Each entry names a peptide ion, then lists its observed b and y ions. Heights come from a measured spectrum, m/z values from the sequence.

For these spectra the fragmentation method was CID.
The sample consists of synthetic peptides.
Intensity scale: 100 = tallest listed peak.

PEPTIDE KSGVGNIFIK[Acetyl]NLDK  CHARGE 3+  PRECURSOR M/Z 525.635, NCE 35
262.140	25	y2
328.690	10	b7(2+)
330.190	9	y5(2+)
372.224	5	b4
375.224	5	y3
386.732	39	y6(2+)
402.224	42	b8(2+)
458.766	40	b9(2+)
460.266	63	y7(2+)
489.267	36	y4
516.808	9	y8(2+)
543.289	35	b6
600.840	4	b11(2+)
602.340	11	y10(2+)
656.373	58	b7
657.382	64	b12(2+)
659.372	86	y5
680.385	2	y12(2+)
714.896	53	b13(2+)
723.901	7	y13(2+)
772.456	100	y6
803.441	30	b8
916.525	6	b9
919.525	26	y7

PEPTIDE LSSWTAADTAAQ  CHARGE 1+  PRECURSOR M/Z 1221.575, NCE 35
505.225	1	y5
575.282	1	b5
576.262	9	y6
646.320	6	b6
647.299	8	y7
717.357	13	b7
748.347	10	y8
832.384	32	b8
933.431	21	b9
934.427	7	y9
1004.468	64	b10
1021.458	17	y10
1075.505	100	b11

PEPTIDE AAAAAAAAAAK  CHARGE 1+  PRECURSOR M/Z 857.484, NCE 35
285.156	5	b4
289.187	3	y3
356.193	14	b5
360.224	8	y4
427.230	50	b6
431.261	10	y5
498.267	60	b7
502.298	10	y6
569.304	95	b8
573.336	7	y7
640.341	100	b9
644.373	4	y8
711.378	24	b10
715.410	5	y9

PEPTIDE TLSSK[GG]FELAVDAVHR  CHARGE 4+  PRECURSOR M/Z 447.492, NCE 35
215.139	8	b2
241.645	1	y4(2+)
294.171	2	y8(3+)
299.159	1	y5(2+)
312.178	1	y2
316.174	1	b5(2+)
348.693	5	y6(2+)
384.212	14	y7(2+)
386.208	3	y10(3+)
389.203	2	b4
411.246	1	y3
440.754	10	y8(2+)
466.921	2	y11(3+)
482.283	1	y4
495.932	4	y12(3+)
505.275	5	y9(2+)
510.772	3	b8(2+)
524.943	100	y13(3+)
538.282	1	b14(3+)
546.290	2	b9(2+)
562.637	2	y14(3+)
578.809	8	y10(2+)
597.310	3	y5
631.341	1	b5

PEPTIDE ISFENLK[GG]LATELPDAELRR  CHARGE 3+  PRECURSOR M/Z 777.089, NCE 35
322.696	21	y5(2+)
331.220	2	y2
428.735	14	y7(2+)
444.304	5	y3
477.234	5	b4
485.277	18	y8(2+)
530.295	4	b8(2+)
549.799	9	y9(2+)
565.814	4	b9(2+)
573.347	7	y4
591.277	7	b5
600.323	19	y10(2+)
616.338	4	b10(2+)
635.841	30	y11(2+)
644.384	9	y5
692.383	51	y12(2+)
704.361	14	b6
737.401	4	b12(2+)
759.411	28	y6
813.452	60	y13(2+)
843.441	5	b14(2+)
856.464	4	y7
869.994	35	y14(2+)
878.959	2	b15(2+)
927.016	100	y15(2+)
943.481	2	b16(2+)
946.499	9	b7
969.548	4	y8
991.537	44	y16(2+)
1000.023	5	b17(2+)
1059.583	4	b8
1065.071	82	y17(2+)
1078.073	4	b18(2+)
1098.590	2	y9
1108.587	21	y18(2+)
1130.620	4	b9
1473.795	4	b12
1685.875	4	b14

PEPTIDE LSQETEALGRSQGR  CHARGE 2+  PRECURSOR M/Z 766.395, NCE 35
232.140	3	y2
329.182	4	b3
360.199	8	y3
387.222	5	y7(2+)
422.741	69	y8(2+)
447.231	52	y4
458.225	8	b4
487.262	10	y9(2+)
537.786	100	y10(2+)
543.283	9	b10(2+)
559.272	5	b5
586.799	9	b11(2+)
602.307	14	y11(2+)
603.332	3	y5
650.828	2	b12(2+)
660.354	11	y6
666.337	39	y12(2+)
679.339	9	b13(2+)
688.315	20	b6
709.853	33	y13(2+)
759.352	7	b7
773.438	2	y7
844.475	50	y8
872.436	5	b8
929.457	3	b9
973.517	6	y9
1074.565	3	y10
1085.559	35	b10
1172.591	10	b11
1203.608	3	y11
1300.649	7	b12
1331.666	2	y12
1357.671	26	b13

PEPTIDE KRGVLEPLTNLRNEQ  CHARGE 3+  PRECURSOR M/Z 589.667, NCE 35
276.119	1	y2
342.225	5	b3
387.199	4	y6(2+)
390.162	6	y3
437.723	3	y7(2+)
441.293	5	b4
447.282	16	b8(2+)
497.806	14	b9(2+)
542.791	29	y9(2+)
546.263	23	y4
554.377	27	b5
607.312	2	y10(2+)
611.369	8	b11(2+)
659.347	16	y5
663.854	3	y11(2+)
683.420	24	b6
689.420	11	b12(2+)
713.388	1	y12(2+)
746.441	7	b13(2+)
773.390	21	y6
780.473	2	b7
810.963	100	b14(2+)
819.950	20	y14(2+)
874.438	16	y7
893.557	3	b8
987.522	1	y8
1084.575	3	y9

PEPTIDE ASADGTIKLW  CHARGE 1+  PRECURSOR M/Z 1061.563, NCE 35
318.181	1	y2
446.276	11	y3
503.210	2	b6
559.360	3	y4
616.294	8	b7
717.429	12	y6
744.389	8	b8
832.456	4	y7
857.473	100	b9
903.493	3	y8

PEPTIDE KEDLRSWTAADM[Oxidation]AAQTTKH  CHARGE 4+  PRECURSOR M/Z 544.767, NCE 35
156.077	6	y1
258.145	2	b2
284.172	2	y2
307.666	2	y5(2+)
343.185	8	y6(2+)
373.172	42	b3
378.704	4	y7(2+)
385.219	4	y3
452.221	12	y8(2+)
458.238	4	b7(2+)
474.222	34	b12(3+)
483.226	4	y13(3+)
486.256	22	b4
497.901	8	b13(3+)
508.762	8	b8(2+)
509.735	6	y9(2+)
512.237	8	y14(3+)
521.580	8	b14(3+)
564.270	4	y15(3+)
579.799	16	b10(2+)
580.772	48	y11(2+)
597.949	14	b16(3+)
601.965	92	y16(3+)
614.326	28	y5
631.296	6	y12(2+)
631.632	6	b17(3+)
637.312	26	b11(2+)
640.307	10	y17(3+)
642.357	8	b5
674.330	6	b18(3+)
683.322	100	y18(3+)
685.363	16	y6
710.830	48	b12(2+)
724.335	4	y13(2+)
729.389	4	b6
746.348	60	b13(2+)
756.400	8	y7
767.851	4	y14(2+)
781.867	16	b14(2+)
845.896	8	b15(2+)
896.420	4	b16(2+)
915.468	4	b7
946.944	16	b17(2+)

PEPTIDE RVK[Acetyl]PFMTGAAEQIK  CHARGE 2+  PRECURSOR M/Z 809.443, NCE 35
256.177	2	b2
260.197	9	y2
388.255	8	y3
409.224	2	y8(2+)
426.282	37	b3
451.749	3	b7(2+)
480.260	11	b8(2+)
515.779	41	b9(2+)
517.298	12	y4
523.335	2	b4
548.279	1	y10(2+)
551.297	35	b10(2+)
588.335	12	y5
615.819	24	b11(2+)
659.372	6	y6
670.404	23	b5
679.848	13	b12(2+)
681.858	2	y12(2+)
716.394	15	y7
731.392	3	y13(2+)
736.390	24	b13(2+)
801.444	100	b6
817.441	7	y8
902.492	30	b7
948.482	5	y9
959.513	18	b8
1030.550	62	b9
1095.550	2	y10
1101.587	57	b10
1192.603	23	y11
1230.630	87	b11
1358.688	65	b12
1362.709	3	y12
1461.777	4	y13
1471.773	42	b13

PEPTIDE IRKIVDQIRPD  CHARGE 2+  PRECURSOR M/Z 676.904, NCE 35
231.098	3	y2
270.192	5	b2
363.237	1	b6(2+)
387.199	3	y3
398.287	7	b3
483.808	4	b8(2+)
500.283	5	y4
511.371	3	b4
542.311	2	y9(2+)
561.859	50	b9(2+)
610.440	24	b5
620.362	35	y10(2+)
628.341	89	y5
725.467	100	b6
743.368	8	y6
842.437	9	y7
853.525	7	b7
955.521	9	y8
966.609	5	b8
1083.616	22	y9